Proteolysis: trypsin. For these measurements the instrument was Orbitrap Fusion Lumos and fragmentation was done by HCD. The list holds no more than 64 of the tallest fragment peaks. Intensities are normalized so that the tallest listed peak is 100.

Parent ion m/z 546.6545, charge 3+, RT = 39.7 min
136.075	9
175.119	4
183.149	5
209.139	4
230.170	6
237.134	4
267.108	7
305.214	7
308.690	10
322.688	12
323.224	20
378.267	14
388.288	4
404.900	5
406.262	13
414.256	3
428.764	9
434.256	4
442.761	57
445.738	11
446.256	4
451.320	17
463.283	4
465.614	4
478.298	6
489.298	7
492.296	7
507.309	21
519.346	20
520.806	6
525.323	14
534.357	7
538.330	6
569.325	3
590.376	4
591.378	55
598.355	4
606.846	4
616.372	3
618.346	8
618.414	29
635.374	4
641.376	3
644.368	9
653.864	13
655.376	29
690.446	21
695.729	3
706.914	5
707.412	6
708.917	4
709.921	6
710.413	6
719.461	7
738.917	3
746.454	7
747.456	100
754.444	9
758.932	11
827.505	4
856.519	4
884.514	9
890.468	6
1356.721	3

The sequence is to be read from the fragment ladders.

Neutral mass 1636.942 Da (precursor m/z 546.6545, 3+).

Beginning at water plus a proton (19.018), read the y ions from the C-terminus:
y1 451.320: +432.302 = K(+304.21)
y2 598.355: +147.035 = M(+15.99)
y3 655.376: +57.021 = G
y4 754.444: +99.068 = V
Delta mass, final y ion to intact peptide (MH+): 883.50 = a stretch that the mass alone does not identify

From the N-terminus, the b series, with one proton (1.007) as its origin:
b1 406.262: +405.255 = T with the terminal +304.21
b2 519.346: +113.084 = L/I
b3 618.414: +99.068 = V
b4 747.456: +129.042 = E
b5 884.514: +137.058 = H

Peptide match (tmtpro)-TLVEHVGM(ox)K(tmtpro); calc. mass 1636.947 Da. The ladders do not distinguish L from I.

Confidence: 99%
Explained peaks: 451.320: y_1, 598.355: y_2, 655.376: y_3, 754.444: y_4, 446.256: y_5^2, 406.262: b_1, 519.346: b_2, 618.414: b_3, 747.456: b_4, 884.514: b_5, 442.761: b_5^2, 492.296: b_6^2, 520.806: b_7^2, 534.357: y_2-CH4SO, 591.378: y_3-CH4SO, 690.446: y_4-CH4SO, 827.505: y_5-CH4SO, 414.256: y_5-CH4SO^2, 378.267: a_1, 719.461: a_4, 856.519: a_5, 525.323: prec-CH4SO^3, 209.139: internal HV-CO, 237.134: internal HV, 267.108: internal EH, 305.214: intact tag